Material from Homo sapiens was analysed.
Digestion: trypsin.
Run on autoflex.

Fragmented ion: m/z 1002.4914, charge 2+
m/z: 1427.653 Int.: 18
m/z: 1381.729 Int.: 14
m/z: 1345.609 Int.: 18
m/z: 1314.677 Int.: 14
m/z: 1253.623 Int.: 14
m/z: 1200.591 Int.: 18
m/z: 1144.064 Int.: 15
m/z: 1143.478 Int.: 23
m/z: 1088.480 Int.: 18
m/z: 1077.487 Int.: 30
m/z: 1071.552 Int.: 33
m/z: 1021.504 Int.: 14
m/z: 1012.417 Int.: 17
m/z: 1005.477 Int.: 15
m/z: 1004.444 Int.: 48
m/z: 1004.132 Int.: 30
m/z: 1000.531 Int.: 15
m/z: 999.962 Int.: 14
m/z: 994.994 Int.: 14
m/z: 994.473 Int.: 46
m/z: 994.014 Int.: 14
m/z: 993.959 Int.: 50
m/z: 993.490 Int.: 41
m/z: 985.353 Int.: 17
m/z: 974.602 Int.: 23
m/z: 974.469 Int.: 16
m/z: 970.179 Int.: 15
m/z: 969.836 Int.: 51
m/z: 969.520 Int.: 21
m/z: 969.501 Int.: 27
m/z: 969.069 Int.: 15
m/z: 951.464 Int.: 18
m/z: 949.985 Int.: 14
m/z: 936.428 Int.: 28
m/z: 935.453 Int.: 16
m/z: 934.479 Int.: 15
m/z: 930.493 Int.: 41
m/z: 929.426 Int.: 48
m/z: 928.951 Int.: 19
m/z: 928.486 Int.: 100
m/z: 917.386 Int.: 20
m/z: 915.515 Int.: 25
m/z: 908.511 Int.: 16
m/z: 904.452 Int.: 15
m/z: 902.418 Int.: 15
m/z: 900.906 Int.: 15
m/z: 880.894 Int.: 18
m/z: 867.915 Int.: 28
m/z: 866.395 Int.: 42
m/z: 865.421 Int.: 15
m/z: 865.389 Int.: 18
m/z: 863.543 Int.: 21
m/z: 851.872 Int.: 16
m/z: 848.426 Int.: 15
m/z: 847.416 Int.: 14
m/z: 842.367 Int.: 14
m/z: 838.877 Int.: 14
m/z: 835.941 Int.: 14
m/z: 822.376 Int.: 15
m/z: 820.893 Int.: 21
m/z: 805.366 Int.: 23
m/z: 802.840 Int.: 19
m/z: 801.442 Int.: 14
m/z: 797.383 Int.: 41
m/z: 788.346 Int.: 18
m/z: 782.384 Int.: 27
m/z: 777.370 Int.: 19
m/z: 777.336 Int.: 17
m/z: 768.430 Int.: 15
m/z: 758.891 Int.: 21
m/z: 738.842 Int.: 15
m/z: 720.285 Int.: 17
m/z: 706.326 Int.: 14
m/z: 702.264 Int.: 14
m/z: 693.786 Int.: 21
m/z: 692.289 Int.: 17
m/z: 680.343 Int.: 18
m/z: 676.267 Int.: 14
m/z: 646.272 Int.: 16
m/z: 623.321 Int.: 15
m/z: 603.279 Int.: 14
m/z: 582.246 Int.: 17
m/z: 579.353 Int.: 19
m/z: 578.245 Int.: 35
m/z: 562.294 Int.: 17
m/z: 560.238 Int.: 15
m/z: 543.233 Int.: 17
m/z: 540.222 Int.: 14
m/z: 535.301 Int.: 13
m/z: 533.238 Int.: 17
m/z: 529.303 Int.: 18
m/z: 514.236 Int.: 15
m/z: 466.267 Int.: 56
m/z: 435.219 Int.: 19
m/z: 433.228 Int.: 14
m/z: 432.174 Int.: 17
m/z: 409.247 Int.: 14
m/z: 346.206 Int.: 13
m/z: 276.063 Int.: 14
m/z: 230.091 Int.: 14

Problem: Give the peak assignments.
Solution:
- 409.247: y3+
- 466.267: y4+
- 579.353: y5+
- 928.486: y8+
- 928.951: y17++
- 578.245: b5+
- 692.289: b6+
- 805.366: b7+
- 929.426: b17++
- 560.238: b5-H2O+
- 788.346: b7-NH3+
- 917.386: b8-NH3+
- 993.490: prec-H2O++
- 993.959: prec-NH3++

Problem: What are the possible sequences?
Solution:
- FDSIDNLEAAPHDIGYVK (confidence 0.99)